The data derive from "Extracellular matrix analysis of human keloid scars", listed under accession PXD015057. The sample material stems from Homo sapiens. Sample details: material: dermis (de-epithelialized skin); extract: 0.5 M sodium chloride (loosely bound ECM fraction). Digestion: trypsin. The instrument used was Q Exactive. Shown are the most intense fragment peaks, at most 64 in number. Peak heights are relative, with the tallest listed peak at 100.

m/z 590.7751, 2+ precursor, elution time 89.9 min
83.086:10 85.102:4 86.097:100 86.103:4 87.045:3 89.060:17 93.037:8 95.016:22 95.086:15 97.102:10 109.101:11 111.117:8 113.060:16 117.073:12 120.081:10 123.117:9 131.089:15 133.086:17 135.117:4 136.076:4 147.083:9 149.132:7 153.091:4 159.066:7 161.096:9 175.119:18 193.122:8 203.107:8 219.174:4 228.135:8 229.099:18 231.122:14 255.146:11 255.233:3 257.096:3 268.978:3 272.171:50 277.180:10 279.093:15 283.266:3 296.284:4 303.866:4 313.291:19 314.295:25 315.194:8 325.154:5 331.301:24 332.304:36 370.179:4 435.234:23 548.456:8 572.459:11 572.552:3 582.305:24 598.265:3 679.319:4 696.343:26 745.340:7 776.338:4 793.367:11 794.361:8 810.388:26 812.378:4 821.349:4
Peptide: GSPEMPFYPR
Certainty: near certain
Other candidates: n/a
Formula: C54H77N13O15S | Calculated monoisotopic mass: 1179.5383 Da | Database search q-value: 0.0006 | Source protein: PR domain zinc finger protein 1 (PRDM1, O75626) | Organism: Homo sapiens | Neutral mass: 1179.536 Da
Fragment annotation:
* 175.119 = y1
* 272.171 = y2
* 435.234 = y3
* 582.305 = y4
* 810.388 = y6
* 255.146 = y2-NH3
* 793.367 = y6-NH3
* 120.081 = immonium F
* 136.076 = immonium Y